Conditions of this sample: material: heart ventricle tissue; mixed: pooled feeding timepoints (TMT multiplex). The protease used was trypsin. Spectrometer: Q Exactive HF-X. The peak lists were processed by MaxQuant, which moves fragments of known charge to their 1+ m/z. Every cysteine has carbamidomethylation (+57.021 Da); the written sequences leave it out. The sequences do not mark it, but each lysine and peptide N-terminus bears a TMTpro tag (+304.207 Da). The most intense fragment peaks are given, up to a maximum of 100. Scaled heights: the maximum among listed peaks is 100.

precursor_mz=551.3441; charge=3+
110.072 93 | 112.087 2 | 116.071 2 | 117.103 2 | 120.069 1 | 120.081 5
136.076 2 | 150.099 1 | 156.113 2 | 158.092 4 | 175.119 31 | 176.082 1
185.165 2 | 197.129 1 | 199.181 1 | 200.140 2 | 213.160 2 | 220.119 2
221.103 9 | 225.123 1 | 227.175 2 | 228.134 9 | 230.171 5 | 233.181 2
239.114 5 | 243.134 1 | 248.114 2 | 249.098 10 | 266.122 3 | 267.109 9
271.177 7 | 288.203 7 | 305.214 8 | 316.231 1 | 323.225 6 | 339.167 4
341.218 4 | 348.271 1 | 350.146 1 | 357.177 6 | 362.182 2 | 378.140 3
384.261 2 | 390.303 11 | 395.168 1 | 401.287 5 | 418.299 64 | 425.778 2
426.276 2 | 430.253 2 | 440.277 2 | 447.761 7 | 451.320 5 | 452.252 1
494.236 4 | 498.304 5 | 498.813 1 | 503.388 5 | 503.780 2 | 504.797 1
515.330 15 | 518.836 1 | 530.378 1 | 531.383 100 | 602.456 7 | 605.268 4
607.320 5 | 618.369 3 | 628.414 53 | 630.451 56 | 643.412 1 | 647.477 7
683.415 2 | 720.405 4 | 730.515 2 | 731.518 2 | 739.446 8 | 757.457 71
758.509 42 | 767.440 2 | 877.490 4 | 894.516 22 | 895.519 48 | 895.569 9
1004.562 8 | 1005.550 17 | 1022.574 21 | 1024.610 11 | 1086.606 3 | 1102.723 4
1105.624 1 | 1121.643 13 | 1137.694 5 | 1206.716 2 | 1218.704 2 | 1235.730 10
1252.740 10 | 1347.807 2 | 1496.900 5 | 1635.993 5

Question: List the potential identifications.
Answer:
1. LLVQHELNILR (confidence 99%)

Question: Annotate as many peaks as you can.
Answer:
175.119 → y1 +R
288.203 → y2 +L
401.287 → y3 +I
515.330 → y4 +N
628.414 → y5 +L
757.457 → y6 +E
894.516 → y7 +H
447.761 → y7++
1022.574 → y8 +Q
1121.643 → y9 +V
418.299 → b1 +L
531.383 → b2 +L
630.451 → b3 +V
758.509 → b4 +Q
895.569 → b5 +H
1024.610 → b6 +E
1137.694 → b7 +L
158.092 → y1-NH3
271.177 → y2-NH3
384.261 → y3-NH3
498.304 → y4-NH3
877.490 → y7-NH3
1004.562 → y8-H2O
1005.550 → y8-NH3
1347.807 → b9-NH3
390.303 → a1
503.388 → a2
602.456 → a3
730.515 → a4
185.165 → internal LV-CO
199.181 → internal IL-CO
200.140 → internal VQ-CO
213.160 → internal LV
225.123 → internal EL-H2O
227.175 → internal IL
228.134 → internal VQ
239.114 → internal HE-CO
243.134 → internal EL
249.098 → internal HE-H2O
266.122 → internal QH
267.109 → internal HE
339.167 → internal ELN-H2O
341.218 → internal LVQ
357.177 → internal ELN
395.168 → internal QHE
494.236 → internal VQHE
110.072 → imm. H
112.087 → imm. R-NH3
305.214 → tag ion

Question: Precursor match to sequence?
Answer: Calc. m/z 551.3441, error -0.1 ppm.

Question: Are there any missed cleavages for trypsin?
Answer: No site was missed.